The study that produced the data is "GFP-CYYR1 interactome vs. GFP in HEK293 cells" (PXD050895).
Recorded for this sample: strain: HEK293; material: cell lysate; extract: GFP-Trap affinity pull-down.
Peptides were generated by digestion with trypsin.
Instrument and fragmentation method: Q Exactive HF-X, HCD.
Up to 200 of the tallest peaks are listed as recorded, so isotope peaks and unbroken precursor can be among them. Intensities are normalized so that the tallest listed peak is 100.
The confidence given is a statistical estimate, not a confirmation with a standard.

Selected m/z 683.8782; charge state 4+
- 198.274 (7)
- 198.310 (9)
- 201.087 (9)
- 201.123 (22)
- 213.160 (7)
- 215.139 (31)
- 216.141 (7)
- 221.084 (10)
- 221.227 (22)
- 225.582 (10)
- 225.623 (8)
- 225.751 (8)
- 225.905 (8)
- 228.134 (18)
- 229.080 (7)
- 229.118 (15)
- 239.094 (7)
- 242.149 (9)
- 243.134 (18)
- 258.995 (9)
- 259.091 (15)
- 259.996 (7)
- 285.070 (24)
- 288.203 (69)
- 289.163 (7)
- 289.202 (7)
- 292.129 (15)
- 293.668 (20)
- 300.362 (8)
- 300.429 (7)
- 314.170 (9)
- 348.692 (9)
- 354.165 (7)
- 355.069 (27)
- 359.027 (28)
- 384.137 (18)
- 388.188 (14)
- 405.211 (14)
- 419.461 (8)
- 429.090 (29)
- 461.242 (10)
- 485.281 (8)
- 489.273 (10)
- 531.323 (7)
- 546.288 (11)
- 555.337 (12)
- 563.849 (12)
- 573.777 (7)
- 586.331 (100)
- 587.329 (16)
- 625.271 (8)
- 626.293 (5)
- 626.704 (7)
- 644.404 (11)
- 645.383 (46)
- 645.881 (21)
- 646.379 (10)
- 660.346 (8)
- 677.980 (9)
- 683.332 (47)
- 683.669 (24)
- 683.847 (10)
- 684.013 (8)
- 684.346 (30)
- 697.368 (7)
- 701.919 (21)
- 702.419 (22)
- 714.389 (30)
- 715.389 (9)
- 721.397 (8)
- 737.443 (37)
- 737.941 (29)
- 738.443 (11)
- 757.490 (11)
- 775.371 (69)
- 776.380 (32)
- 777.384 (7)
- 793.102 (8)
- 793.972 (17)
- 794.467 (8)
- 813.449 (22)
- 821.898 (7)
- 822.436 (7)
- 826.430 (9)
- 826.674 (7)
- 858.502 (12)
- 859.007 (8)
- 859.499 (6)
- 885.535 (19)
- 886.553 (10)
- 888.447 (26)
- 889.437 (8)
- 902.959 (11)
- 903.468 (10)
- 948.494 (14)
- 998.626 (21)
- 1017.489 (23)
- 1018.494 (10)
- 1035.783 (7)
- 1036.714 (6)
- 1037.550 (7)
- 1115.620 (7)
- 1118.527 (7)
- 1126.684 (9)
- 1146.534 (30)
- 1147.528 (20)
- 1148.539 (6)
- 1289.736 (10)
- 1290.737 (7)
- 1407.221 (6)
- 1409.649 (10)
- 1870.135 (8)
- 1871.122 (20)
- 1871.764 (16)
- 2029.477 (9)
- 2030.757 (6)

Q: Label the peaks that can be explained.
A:
288.203: y2 +LR
531.323: y4 +KD
644.404: y5 +L
757.490: y6 +L
885.535: y7 +Q
998.626: y8 +I
1126.684: y9 +Q
563.849: y9(2+)
1289.736: y10 +Y
645.383: y10(2+)
701.919: y11(2+) +L
737.443: y12(2+) +A
793.972: y13(2+) +L
858.502: y14(2+) +E
660.346: b5
775.371: b6 +D
388.188: b6(2+)
888.447: b7 +L
1017.489: b8 +E
1146.534: b9 +E
573.777: b9(2+)
555.337: y9-NH3(2+)
314.170: internal ELA
405.211: internal LYQ
645.881: y10(2+) iso1
646.379: y10(2+) iso2
702.419: y11(2+) iso1
737.941: y12(2+) iso1
738.443: y12(2+) iso2
776.380: b6 iso1
777.384: b6 iso2
794.467: y13(2+) iso1
859.007: y14(2+) iso1
1018.494: b8 iso1
1147.528: b9 iso1
1148.539: b9 iso2
1290.737: y10 iso1

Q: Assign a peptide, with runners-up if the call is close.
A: FRLENDLEELALYQIQLLKDLR
Confidence: confident, 99%

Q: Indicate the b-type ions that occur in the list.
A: b5, b6, b7, b8 and b9.

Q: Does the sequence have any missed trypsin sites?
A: The sequence shows 2: after R2 and K19.

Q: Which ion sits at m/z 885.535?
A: The ion y7 gives the peak at m/z 885.535; it corresponds to the last 7 residues (QLLKDLR), charge 1+.